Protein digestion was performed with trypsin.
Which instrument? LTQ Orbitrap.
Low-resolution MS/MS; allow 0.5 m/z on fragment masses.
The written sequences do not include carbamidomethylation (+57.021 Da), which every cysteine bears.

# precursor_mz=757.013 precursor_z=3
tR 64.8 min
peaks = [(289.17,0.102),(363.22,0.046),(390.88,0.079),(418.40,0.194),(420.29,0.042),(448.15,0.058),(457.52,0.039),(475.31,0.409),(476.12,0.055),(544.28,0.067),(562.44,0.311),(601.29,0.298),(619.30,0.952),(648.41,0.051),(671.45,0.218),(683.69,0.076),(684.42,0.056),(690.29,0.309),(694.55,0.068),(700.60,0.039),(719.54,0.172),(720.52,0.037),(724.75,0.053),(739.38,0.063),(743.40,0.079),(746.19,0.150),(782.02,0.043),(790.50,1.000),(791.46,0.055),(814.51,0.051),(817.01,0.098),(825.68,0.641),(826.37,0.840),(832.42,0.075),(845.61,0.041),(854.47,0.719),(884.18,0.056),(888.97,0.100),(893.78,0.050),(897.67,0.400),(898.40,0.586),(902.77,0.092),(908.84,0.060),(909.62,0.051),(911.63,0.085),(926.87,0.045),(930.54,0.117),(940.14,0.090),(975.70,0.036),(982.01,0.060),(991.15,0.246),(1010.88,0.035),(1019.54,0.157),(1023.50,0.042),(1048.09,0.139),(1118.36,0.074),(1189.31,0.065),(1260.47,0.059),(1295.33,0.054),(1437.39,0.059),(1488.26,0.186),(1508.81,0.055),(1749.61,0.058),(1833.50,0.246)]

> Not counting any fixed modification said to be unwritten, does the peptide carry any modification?
Nope.

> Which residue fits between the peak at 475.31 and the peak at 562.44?
The two peaks differ by 87.13; this matches serine (S), residue mass 87.03.

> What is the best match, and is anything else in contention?
GIGYGPGSGYGGGSGAAAAAAGSGEGGR
Match confidence: 99%

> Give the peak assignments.
289.17 → y3
363.22 → a4
418.40 → y4
420.29 → a5
448.15 → b5
475.31 → y5
476.12 → y5 iso1
544.28 → y6-H2O
562.44 → y6
601.29 → y7-H2O
619.30 → y7
648.41 → b16²⁺
671.45 → b8-H2O
690.29 → y8
719.54 → b18²⁺
743.40 → y9-H2O
746.19 → b9 or b19-H2O²⁺
790.50 → b20²⁺
814.51 → y10-H2O
817.01 → b21-H2O²⁺
826.37 → b21²⁺
832.42 → y10
845.61 → b22-H2O²⁺
854.47 → b22²⁺
888.97 → b23-H2O²⁺
898.40 → b23²⁺
902.77 → y23-H2O²⁺ or y23-NH3²⁺
911.63 → y23²⁺
940.14 → y24²⁺
982.01 → b25-H2O²⁺
991.15 → b25²⁺
1019.54 → b26²⁺
1023.50 → b12
1048.09 → b27²⁺
1508.81 → b19

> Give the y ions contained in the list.
y3, y4, y5, y6, y7, y8, y10, y23 and y24.

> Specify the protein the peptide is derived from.
Major ampullate spidroin 3B variant 1 (MaSp3B1, A0A8X6QY90), residues 318 to 345.

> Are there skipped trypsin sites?
None.